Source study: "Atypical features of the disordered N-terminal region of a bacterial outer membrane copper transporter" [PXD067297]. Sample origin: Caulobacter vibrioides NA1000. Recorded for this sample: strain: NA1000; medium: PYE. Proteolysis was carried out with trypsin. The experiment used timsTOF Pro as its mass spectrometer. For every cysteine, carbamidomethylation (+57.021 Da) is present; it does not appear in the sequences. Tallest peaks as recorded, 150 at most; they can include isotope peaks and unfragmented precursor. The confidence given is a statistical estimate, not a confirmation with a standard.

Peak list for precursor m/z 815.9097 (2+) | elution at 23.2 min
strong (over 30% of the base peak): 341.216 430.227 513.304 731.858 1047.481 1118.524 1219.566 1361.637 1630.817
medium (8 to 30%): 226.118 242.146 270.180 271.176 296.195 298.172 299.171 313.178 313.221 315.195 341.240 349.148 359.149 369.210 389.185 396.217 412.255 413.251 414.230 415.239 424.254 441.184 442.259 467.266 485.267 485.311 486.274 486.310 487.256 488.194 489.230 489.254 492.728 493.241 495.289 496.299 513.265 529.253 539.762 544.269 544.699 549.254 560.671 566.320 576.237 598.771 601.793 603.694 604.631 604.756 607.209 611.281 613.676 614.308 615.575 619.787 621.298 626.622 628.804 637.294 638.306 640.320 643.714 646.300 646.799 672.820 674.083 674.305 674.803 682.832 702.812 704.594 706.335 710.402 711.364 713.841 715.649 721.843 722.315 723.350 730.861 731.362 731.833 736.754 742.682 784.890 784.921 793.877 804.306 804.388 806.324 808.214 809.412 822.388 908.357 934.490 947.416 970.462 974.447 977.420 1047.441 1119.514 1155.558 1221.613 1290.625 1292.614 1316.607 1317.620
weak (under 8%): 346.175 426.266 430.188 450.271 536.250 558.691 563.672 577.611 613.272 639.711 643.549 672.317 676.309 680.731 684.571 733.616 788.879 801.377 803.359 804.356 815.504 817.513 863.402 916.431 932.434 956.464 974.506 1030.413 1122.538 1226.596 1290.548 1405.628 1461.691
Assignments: 430.227: y4, 487.256: y5 +G, 544.269: y6 +G, 804.388: y8 +M(+15.99)I, 932.434: y9 +Q, 1047.481: y10 +D, 1118.524: y11 +A, 1219.566: y12 +T, 1290.625: y13 +A, 1361.637: y14 +A, 730.861: y15²⁺ +V, 270.180: b3 +AVV, 341.216: b4 +A, 412.255: b5 +A, 513.304: b6 +T, 974.447: b10, 1316.607: b14, 298.172: y3-NH3, 640.320: y7-NH3, 1155.558: y12-CH4SO, 1226.596: y13-CH4SO, 637.294: y13-NH3²⁺, 672.317: y14-H2O²⁺, 672.820: y14-NH3²⁺, 721.843: y15-H2O²⁺, 495.289: b6-H2O, 566.320: b7-H2O, 809.412: b9-H2O, 956.464: b10-H2O, 313.221: a4, 485.311: a6, 1630.817: prec, 389.185: internal-QM(+15.99)I, 486.310: a6+i, 731.362: y15²⁺+i
Putative peptide: AVVAATADQM(+15.99)IGGDPAK, 0.99
Modified residues: oxidation on M10
Precursor mass error: +1.0 ppm
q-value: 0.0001
From protein: Pilus assembly protein CpaB (cpaB, A0A0H3CC71)
Location: 105-121
Organism: Caulobacter vibrioides
Neutral mass: 1629.805 Da